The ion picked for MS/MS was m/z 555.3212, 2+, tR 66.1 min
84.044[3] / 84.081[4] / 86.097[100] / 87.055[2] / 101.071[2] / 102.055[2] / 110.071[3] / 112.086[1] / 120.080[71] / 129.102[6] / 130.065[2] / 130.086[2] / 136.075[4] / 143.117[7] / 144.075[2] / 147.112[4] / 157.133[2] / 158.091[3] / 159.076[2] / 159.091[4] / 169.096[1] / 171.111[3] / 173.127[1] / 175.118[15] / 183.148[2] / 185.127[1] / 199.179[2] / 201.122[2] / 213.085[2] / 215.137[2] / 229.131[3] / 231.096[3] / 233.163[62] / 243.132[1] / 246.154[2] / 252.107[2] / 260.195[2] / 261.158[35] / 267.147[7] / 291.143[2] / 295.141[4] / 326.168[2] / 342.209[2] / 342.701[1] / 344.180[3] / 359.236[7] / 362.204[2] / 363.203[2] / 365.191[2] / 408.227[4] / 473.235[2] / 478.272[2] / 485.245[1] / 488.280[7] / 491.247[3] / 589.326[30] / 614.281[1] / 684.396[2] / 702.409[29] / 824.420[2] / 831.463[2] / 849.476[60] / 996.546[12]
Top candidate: IFFLTEIAR 0.99
Mods: none
Chemical formula: C54H84N12O13
Error: -0.2 ppm
Intensity explained: 87%
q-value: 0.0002
Source protein: 4Fe-4S ferredoxin-type domain-containing protein (PTTT1_LOCUS18381, A0A8J9X1R0)
Location: 11-19
Residues the ladder does not order: none
Interpreted peaks:
mz,ion
84.044,imm(E-H2O)
86.097,imm(L/I)
102.055,imm(E)
112.086,imm(R-NH3)
120.080,imm(F)
157.133,internal IA-CO
158.091,y1-NH3
175.118,y1
185.127,internal IA
213.085,internal TE-H2O
215.137,internal LT
229.131,y2-NH3
231.096,internal TE
233.163,a2
243.132,internal EI
246.154,y2
261.158,b2
267.147,internal FF-CO
295.141,internal FF
326.168,internal LTE-H2O
342.209,y3-NH3
342.701,y6-H2O(2+)
344.180,internal LTE
359.236,y3
362.204,internal FLT
408.227,b3
488.280,y4
491.247,internal FLTE
589.326,y5
684.396,y6-H2O
702.409,y6
831.463,y7-H2O
849.476,y7
996.546,y8

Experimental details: Source organism: Phaeodactylum tricornutum. Conditions of this sample: material: cells. Digestion was done with trypsin. Run on Q Exactive Plus.